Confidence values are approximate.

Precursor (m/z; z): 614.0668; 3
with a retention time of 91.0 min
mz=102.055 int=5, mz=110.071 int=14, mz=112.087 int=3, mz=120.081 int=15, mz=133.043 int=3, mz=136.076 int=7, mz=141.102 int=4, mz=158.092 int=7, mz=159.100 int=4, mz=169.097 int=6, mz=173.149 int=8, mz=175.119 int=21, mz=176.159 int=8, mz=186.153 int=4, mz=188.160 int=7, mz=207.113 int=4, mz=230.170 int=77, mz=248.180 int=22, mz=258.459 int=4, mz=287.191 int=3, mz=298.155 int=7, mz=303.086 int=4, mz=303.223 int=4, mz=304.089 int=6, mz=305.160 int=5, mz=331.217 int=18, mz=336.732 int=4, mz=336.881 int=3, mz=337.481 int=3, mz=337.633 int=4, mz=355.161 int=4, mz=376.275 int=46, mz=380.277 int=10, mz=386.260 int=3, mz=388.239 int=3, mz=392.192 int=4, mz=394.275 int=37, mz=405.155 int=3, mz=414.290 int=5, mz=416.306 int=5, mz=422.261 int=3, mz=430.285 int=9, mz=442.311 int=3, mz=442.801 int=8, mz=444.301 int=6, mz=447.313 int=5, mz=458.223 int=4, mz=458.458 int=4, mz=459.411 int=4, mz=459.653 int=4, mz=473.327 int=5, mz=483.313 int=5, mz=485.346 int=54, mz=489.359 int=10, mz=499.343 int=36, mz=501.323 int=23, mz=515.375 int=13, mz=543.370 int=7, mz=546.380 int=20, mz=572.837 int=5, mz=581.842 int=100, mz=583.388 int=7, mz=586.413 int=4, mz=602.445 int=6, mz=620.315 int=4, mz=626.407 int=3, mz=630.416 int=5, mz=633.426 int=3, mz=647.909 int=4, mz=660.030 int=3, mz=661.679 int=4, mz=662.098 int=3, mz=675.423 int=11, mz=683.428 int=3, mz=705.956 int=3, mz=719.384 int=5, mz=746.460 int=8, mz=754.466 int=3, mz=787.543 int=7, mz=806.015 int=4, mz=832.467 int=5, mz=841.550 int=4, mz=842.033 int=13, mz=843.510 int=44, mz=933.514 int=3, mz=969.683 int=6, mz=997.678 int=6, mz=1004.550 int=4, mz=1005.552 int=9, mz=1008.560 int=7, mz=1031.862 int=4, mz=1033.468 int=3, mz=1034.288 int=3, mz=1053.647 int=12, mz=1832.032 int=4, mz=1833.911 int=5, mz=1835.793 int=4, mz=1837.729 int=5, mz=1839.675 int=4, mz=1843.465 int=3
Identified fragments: imm. E (102.055), tag ion (230.170), a1 (303.223), b1 (331.217), int. PAEG (355.161), y1 (376.275), b3++ (394.275), y6++ (422.261), b2 (430.285), b4++ (442.801), y2 (489.359), b5++ (499.343), y3 (546.380), b7++ (583.388), b8++ (647.909), y4 (675.423), y9++ (705.956), y5 (746.460), b3 (787.543), y6 (843.510), a5 (969.683), b5 (997.678), y8 (1053.647)
Candidate peptides:
- (tmt)-TVK(tmt)PIPAEGIK(tmt) 99%
PTMs: a TMT 6/10/11-plex tag on the N-terminus, a TMT 6/10/11-plex tag on K3 and a TMT 6/10/11-plex tag on K11 | Monoisotopic mass: 1839.1802 Da | Mass error: -0.9 ppm | From protein: Aryl hydrocarbon receptor (Ahr, P30561) | Residues: 21-31 | Measured neutral mass: 1839.179 Da | Order not fixed by the main ion series: none

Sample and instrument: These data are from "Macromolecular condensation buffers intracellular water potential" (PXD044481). The sample derives from Mus musculus. Primary mouse lung fibroblasts were adapted for two weeks to different temperatures and medium osmolarities to study proteome and phosphoproteome adaptation to changes in water potential. Ten samples (five conditions in duplicate) were TMT-labelled, pooled and fractionated. Conditions of this sample: material: primary lung fibroblasts; tmt channels: control, hypoosmotic, hyperosmotic, low temperature, high temperature (duplicates) mixed in one run. The proteins had been digested by trypsin. MS/MS on Q Exactive, fragmentation by HCD.